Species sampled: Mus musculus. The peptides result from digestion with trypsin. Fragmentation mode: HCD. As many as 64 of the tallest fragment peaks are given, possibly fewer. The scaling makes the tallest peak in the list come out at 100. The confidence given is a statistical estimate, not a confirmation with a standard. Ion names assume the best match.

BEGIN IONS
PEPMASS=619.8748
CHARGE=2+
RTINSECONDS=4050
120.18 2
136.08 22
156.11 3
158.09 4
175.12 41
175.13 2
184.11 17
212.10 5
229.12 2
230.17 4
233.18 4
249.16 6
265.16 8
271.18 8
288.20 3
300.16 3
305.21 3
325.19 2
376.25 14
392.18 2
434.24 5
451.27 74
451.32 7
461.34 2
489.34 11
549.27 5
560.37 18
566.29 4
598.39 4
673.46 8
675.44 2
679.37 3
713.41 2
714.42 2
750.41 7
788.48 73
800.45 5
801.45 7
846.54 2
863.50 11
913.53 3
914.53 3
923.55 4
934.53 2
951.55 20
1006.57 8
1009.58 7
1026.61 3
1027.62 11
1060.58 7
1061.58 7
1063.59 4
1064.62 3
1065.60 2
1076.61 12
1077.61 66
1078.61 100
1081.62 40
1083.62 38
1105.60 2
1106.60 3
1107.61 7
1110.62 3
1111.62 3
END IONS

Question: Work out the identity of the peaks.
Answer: 175.12 y1; 288.20 y2; 451.27 y3; 566.29 y4; 679.37 y5; 750.41 y6; 863.50 y7; 376.25 b1; 489.34 b2; 560.37 b3; 673.46 b4; 788.48 b5; 951.55 b6; 1064.62 b7; 158.09 y1-NH3; 271.18 y2-NH3; 434.24 y3-NH3; 549.27 y4-NH3; 461.34 a2; 923.55 a6; 229.12 internal-LD; 300.16 internal-ALD; 392.18 internal-LDY; 136.08 imm. Y; 305.21 cleaved tag

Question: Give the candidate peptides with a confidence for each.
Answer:
#1 (tmtpro)-ALALDYLR 99%

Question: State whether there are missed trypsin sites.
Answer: It has none.

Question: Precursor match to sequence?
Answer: The deviation from the calculated m/z of 619.8750 is -0.4 ppm.

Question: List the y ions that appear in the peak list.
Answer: y1, y2, y3, y4, y5, y6 and y7.

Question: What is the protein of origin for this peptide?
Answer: Serine/threonine-protein kinase 32C (Stk32c, Q8QZV4), residues 202 to 209.